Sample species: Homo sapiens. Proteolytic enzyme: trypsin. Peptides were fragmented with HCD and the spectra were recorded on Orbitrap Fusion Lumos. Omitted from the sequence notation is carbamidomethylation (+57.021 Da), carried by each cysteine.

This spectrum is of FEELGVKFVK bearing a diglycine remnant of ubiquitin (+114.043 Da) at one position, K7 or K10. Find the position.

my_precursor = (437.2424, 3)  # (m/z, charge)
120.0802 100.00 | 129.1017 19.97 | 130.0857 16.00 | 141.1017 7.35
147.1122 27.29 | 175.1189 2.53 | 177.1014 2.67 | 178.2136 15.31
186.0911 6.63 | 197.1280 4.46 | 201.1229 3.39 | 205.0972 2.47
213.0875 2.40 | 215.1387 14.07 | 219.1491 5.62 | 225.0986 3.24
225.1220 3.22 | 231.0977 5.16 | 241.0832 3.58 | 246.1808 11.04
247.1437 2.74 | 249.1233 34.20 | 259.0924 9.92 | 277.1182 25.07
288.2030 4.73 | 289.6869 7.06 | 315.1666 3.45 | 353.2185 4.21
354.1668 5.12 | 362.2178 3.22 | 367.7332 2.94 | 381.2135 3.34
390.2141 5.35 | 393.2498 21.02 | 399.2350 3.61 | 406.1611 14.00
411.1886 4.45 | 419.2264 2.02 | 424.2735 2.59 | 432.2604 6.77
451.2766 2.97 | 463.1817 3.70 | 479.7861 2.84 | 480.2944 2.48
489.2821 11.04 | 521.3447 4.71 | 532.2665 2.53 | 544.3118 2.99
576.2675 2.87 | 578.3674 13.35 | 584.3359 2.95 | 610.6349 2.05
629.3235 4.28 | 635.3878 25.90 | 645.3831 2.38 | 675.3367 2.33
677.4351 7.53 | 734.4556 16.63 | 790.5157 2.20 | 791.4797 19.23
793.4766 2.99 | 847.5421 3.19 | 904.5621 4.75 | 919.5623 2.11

Putting the modification on K7 matches y1 at 147.1122, y2 at 246.1808 and y3 at 393.2498; putting it on K10 does not. The answer is K7, corresponding to FEELGVK(+114.04)FVK.

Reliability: 99%
Marked peaks: 147.1122 -> y1 +K, 246.1808 -> y2 +V, 393.2498 -> y3 +F, 197.1280 -> y3^2+, 635.3878 -> y4 +K(+114.04), 734.4556 -> y5 +V, 367.7332 -> y5^2+, 791.4797 -> y6 +G, 904.5621 -> y7 +L, 277.1182 -> b2 +FE, 406.1611 -> b3 +E, 576.2675 -> b5 +LG, 675.3367 -> b6 +V, 129.1017 -> y1-H2O, 130.0857 -> y1-NH3, 249.1233 -> a2, 219.1491 -> FV-CO internal, 231.0977 -> EE-CO internal, 241.0832 -> EE-H2O internal, 247.1437 -> FV internal, 259.0924 -> EE internal, 362.2178 -> K(+114.04)F-CO internal, 390.2141 -> K(+114.04)F internal, 399.2350 -> GVK(+114.04) internal, 489.2821 -> VK(+114.04)F internal, 120.0802 -> imm. F